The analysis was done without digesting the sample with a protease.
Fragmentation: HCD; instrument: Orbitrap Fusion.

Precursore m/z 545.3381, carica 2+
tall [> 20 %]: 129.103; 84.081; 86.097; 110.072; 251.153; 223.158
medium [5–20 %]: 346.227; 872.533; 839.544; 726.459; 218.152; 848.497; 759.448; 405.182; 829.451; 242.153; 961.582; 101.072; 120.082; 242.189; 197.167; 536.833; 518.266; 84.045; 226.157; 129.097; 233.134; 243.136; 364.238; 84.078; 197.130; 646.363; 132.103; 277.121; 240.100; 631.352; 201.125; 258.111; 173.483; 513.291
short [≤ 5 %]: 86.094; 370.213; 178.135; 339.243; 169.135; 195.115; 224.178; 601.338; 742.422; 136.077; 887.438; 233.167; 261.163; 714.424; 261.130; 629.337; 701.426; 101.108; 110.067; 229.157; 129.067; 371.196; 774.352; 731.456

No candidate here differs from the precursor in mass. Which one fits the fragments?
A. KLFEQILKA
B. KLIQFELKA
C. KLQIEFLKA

Choice A (KLFEQILKA). Per candidate, the matched b and y ions number 8 for A, 6 for B and 6 for C.

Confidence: 99%
Annotated peaks: imm. E-H2O (84.045), imm. K-NH3 (84.081), imm. L/I (86.097), imm. Q (101.072), a1 (101.108), imm. F (120.082), y2-NH3 (201.125), y2 (218.152), b2-H2O (224.178), b2 (242.189), int. EQI (371.196), int. FEQ (405.182), int. LFEQ (518.266), precursor-NH3²⁺ (536.833), b5-NH3 (629.337), b5 (646.363), y6 (701.426), a6 (731.456), b6-NH3 (742.422), b6 (759.448), y7 (848.497), b7 (872.533), y8 (961.582)